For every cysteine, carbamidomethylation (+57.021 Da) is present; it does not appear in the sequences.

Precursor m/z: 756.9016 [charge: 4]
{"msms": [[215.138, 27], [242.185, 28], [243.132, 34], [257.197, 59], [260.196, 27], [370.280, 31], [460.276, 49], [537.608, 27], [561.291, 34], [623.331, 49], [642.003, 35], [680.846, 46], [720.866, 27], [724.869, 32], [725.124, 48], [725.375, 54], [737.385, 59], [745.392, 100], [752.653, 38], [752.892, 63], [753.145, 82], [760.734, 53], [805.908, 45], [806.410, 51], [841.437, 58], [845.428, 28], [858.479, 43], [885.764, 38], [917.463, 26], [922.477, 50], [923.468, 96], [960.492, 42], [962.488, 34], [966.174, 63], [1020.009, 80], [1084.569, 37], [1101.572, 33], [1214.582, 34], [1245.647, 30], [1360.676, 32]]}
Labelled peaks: 260.196 (y2) | 460.276 (y4) | 1245.647 (y11) | 623.331 (y11++) | 1360.676 (y12) | 680.846 (y12++) | 737.385 (y13++) | 805.908 (y14++) | 537.608 (y14+++) | 841.437 (y15++) | 561.291 (y15+++) | 962.488 (y17++) | 642.003 (y17+++) | 1020.009 (y18++) | 760.734 (y20+++) | 885.764 (y23+++) | 923.468 (y24+++) | 966.174 (y25+++) | 257.197 (b2) | 370.280 (b3) | 745.392 (b6) | 858.479 (b7) | 922.477 (b24+++) | 242.185 (y2-H2O) | 1084.569 (b9-NH3) | 960.492 (b17-H2O++) | 752.653 (p-NH3++++) | 215.138 (LE-CO internal) | 243.132 (LE internal) | 806.410 (y14++ M+1)
Proposed peptides:
#1 KKLEMDLKDLEAHIDSANKNRDEAIK, probability 0.99
PTMs: none; Elemental formula: C128H218N38O44S; Calculated mass: 3023.5710 Da; Mass error: +2.1 ppm; Bonds covered: 14 of 25; Precursor neutral mass: 3023.577 Da

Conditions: Sampled organism(s): Homo sapiens. Sample details: material: cultured cells; fraction: HILIC fraction 13. Proteins were proteolysed with trypsin. MS2 fragmentation method: HCD.